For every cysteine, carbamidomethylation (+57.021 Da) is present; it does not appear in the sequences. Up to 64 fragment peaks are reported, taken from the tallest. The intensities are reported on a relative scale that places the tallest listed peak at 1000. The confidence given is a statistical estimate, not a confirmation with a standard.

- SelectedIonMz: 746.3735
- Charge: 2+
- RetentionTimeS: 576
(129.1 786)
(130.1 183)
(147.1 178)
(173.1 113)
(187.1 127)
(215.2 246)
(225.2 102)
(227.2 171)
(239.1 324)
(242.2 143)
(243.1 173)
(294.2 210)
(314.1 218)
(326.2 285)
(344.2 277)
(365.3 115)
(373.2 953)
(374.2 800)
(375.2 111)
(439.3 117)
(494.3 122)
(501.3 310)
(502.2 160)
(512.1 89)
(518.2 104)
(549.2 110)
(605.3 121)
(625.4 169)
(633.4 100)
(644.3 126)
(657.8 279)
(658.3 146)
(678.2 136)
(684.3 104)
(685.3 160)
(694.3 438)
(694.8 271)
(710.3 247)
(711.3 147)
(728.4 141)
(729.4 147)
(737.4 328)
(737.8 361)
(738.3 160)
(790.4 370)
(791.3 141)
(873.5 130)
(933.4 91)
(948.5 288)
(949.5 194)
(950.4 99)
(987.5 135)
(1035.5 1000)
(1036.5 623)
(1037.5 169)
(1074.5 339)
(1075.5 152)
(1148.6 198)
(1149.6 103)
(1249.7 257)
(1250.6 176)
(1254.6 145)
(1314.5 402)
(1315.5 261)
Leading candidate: ELTISGTPEECKK - very high, 99%
Mods: only the fixed ones | Calculated mass: 1490.7287 Da | Share of listed intensity explained: 41% | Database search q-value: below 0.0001 | Species: Nitrosopumilus maritimus | Measured neutral mass: 1490.732 Da | Order taken from the database: E1-L2, G6-T7, P8-K12
Peak labels:
- 129.1: y_1-H2O
- 147.1: y_1
- 215.2: a_2
- 225.2: b_2-H2O
- 243.1: b_2
- 326.2: b_3-H2O
- 344.2: b_3
- 439.3: b_4-H2O
- 518.2: y_9²⁺
- 625.4: y_11²⁺
- 737.8: precursor-H2O²⁺
- 790.4: y_6
- 791.3: y_6+i
- 873.5: y_7-H2O
- 948.5: y_8
- 949.5: y_8+i
- 1035.5: y_9
- 1036.5: y_9+i
- 1148.6: y_10
- 1149.6: y_10+i
- 1249.7: y_11
- 1250.6: y_11+i

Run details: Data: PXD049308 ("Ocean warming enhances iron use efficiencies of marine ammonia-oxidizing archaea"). The analysed material came from Nitrosopumilus maritimus SCM1. The study asks how growth temperature and iron availability interact to shape iron requirements and iron use efficiency in the marine ammonia-oxidizing archaeon Nitrosopumilus maritimus SCM1. Cultures were grown at 23, 27 and 32 °C under low-iron (250 nM) and high-iron (1.25 µM) conditions, and whole-cell proteomes were compared. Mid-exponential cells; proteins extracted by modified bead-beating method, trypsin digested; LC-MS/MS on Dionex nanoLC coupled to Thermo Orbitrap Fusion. Recorded for this sample: strain: SCM1; material: whole cells; medium: trace metal clean medium with 1 mM ammonia. Proteins were digested with trypsin. The instrument was Orbitrap Fusion. Fragments were measured at unit resolution, so match them within 0.5 m/z.